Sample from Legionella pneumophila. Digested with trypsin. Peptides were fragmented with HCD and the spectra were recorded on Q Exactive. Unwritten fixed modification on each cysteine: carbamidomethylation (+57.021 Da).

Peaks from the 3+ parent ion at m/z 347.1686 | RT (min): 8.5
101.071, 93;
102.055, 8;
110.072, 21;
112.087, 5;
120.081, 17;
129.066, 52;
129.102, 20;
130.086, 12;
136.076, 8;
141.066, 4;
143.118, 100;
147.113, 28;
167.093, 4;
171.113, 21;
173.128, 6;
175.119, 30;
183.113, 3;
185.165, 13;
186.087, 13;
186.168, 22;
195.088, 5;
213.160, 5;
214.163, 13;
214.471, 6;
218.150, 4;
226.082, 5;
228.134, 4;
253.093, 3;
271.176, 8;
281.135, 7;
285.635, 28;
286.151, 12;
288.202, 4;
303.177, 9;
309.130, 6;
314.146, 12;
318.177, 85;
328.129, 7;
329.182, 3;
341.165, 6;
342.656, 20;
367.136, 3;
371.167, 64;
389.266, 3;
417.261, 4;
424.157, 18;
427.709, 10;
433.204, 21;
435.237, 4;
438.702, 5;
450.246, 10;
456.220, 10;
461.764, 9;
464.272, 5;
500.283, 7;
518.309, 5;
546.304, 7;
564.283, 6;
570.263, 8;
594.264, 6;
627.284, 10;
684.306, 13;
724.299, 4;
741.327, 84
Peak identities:
175.119: y1
318.177: y2
433.204: y3
570.263: y4
285.635: y4^2
627.284: y5
314.146: y5^2
684.306: y6
342.656: y6^2
741.327: y7
371.167: y7^2
427.709: y8^2
456.220: y9^2
129.066: b2
186.087: b3
724.299: y7-17
101.071: a2
341.165: prec-18^3
143.118: GL-28 internal
167.093: GH-28 internal
171.113: GL internal
195.088: GH internal
228.134: GLG internal
253.093: HD internal
309.130: GGGH internal
367.136: GGHD internal
110.072: H immonium
112.087: R-17 immonium
Suggested sequence: GAGLGGGHDE(me)R
Chance of being right: 90%
Modified residues: methylation on E10 | Formula: C41H66N16O16 | Calculated mass: 1038.4843 Da | Share of listed intensity explained: 70% | Backbone bonds with an ion: 9 of 10 | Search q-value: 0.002 | Protein: ATP-dependent zinc metalloprotease FtsH (ftsH, A0AAN5T7W4) | Observed mass: 1038.484 Da | Residues whose order the peaks leave open: G1-A2